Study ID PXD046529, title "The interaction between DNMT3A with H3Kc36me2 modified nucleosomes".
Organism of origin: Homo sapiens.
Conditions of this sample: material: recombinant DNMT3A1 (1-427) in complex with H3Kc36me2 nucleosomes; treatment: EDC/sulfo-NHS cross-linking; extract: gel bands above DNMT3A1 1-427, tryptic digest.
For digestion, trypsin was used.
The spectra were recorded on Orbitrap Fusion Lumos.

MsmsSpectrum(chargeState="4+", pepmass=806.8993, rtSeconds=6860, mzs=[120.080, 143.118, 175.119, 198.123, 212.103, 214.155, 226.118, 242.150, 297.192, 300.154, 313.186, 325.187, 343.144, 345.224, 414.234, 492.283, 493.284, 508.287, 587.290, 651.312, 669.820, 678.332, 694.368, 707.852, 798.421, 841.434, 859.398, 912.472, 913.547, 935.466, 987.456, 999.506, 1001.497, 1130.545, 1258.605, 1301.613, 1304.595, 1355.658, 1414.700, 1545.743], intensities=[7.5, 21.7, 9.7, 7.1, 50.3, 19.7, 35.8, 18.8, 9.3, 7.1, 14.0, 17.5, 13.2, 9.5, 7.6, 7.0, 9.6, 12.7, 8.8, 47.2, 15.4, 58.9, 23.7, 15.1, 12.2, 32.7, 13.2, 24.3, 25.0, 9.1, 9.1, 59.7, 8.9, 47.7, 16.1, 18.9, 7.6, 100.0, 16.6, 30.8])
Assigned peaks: 175.119 (y(1)); 345.224 (y(3)); 508.287 (y(4)); 694.368 (y(5)); 841.434 (y(6)); 912.472 (y(7)); 999.506 (y(8)); 1130.545 (y(9)); 1258.605 (y(10)); 1355.658 (y(11)); 678.332 (y(11)²⁺); 242.150 (b(2)); 313.186 (b(3)); 414.234 (b(4)); 859.398 (b(8)); 987.456 (b(9)); 1301.613 (b(12)); 651.312 (b(12)²⁺); 1414.700 (b(13)); 707.852 (b(13)²⁺); 1545.743 (b(14)); 935.466 (b(17)²⁺); 669.820 (y(11)-NH3²⁺); 143.118 (a(1)); 214.155 (a(2)); 198.123 (int. PQ-CO); 212.103 (int. PN); 226.118 (int. PQ); 300.154 (int. GEI); 325.187 (int. PNI); 343.144 (int. MPN); 120.080 (immonium F)
Ranked matches:
1) [Carbamidomethyl]-IAATMENAQKGEIMPNIPQMSAFWYAVR (65%)
2) something unlisted (35%)